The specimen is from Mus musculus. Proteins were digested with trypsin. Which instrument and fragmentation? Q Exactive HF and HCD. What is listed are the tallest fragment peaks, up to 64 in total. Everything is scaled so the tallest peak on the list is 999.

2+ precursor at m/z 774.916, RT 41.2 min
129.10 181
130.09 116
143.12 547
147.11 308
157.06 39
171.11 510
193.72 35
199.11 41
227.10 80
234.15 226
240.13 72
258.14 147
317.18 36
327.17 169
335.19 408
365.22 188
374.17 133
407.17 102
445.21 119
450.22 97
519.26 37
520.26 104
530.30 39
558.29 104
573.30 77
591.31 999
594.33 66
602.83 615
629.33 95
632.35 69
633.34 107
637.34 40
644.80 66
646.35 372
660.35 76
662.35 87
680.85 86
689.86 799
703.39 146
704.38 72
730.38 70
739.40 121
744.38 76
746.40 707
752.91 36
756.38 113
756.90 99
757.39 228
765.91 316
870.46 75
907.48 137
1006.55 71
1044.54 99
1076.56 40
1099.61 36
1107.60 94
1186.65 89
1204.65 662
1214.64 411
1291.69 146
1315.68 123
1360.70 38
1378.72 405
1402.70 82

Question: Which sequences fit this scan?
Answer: AVSSPTVSRLTDTSK [high, 99%]

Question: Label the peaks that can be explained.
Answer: y13²⁺ at 689.86, y11 at 1204.65, y11²⁺ at 602.83, a2 at 143.12, b2 at 171.11, b12 at 1214.64, y3 at 335.19, y13 at 1378.72, y12²⁺ at 646.35, parent-H2O²⁺ at 765.91, y1 at 147.11, y2 at 234.15, y1-H2O at 129.10, b4-H2O at 327.17, b3 at 258.14, y12 at 1291.69, y8 at 907.48, b13 at 1315.68, y14²⁺ at 739.40, y1-NH3 at 130.09, y4 at 450.22, y10 at 1107.60, y11-H2O at 1186.65, y13-H2O²⁺ at 680.85, b3-H2O at 240.13, y9 at 1006.55, int(PT) at 199.11, y12-H2O²⁺ at 637.34, y13-H2O at 1360.70, y3-H2O at 317.18, b11 at 1099.61

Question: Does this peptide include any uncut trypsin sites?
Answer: missed=1; after R9.

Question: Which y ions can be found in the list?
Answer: y1, y2, y3, y4, y8, y9, y10, y11, y12, y13 and y14.